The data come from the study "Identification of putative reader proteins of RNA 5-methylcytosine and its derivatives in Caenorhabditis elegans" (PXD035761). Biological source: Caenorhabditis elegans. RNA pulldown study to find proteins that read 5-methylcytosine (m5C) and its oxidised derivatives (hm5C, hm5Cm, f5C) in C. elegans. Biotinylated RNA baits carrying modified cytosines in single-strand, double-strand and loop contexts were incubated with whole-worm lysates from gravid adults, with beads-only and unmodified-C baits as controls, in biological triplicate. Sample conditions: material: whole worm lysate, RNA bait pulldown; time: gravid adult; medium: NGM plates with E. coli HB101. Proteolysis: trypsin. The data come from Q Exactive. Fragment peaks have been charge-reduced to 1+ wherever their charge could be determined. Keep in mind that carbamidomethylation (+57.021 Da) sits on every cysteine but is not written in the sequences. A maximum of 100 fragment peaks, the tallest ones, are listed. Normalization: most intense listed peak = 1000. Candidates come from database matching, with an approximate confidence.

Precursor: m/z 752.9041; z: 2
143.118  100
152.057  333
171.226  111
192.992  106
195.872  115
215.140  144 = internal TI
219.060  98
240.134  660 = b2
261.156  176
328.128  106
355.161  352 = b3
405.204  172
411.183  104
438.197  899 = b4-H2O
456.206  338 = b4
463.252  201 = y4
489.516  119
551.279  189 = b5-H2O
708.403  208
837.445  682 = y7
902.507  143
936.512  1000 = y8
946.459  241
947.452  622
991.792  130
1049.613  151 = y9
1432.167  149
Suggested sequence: [+26.0157]-VNDTIVFNISTQK
Confidence: strong
PTMs: an acetaldehyde adduct on the N-terminus | Calculated monoisotopic mass: 1503.7933 Da | Intensity explained: 60% | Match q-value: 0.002 | Protein match: Small ribosomal subunit protein eS4 (rps-4, Q9N3X2) | Protein positions: 155-167 | Order taken from the database: V1-N2, F7-I9, S10-K13